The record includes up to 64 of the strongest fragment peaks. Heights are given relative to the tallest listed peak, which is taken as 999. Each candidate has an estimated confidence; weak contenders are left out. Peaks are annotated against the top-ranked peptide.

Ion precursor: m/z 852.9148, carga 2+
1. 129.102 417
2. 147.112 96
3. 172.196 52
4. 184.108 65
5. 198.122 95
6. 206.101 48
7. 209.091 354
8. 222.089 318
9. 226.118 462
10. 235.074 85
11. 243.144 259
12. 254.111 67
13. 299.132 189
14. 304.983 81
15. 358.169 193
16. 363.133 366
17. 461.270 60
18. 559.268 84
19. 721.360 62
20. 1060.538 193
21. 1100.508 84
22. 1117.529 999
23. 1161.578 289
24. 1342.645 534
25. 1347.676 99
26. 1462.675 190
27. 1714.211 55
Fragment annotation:
mz,ion
129.10,y1-H2O
147.11,y1
226.12,b2-NH3
243.14,b2
358.17,b3
461.27,y4
1060.54,y9
1161.58,y10
1347.68,y11
1462.68,y12
Peptide call: NKDWTSQQQQNSIK
Confidence: 90%
Elemental formula: C71H113N23O26
Intensity explained: 39%
Source protein: Nibrin (Nbn, Q9R207)
Species: Mus musculus
Observed mass: 1703.815 Da
Order not shown by the fragments: N1-K2, S6-Q10, N11-I13

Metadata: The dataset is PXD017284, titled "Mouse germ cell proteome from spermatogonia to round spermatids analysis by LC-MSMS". The sample comes from Mus musculus. Conditions of this sample: material: male germ cells; fraction: fraction 2. Enzyme used for proteolysis: trypsin. Precursors were fragmented using HCD; instrument: Q Exactive HF.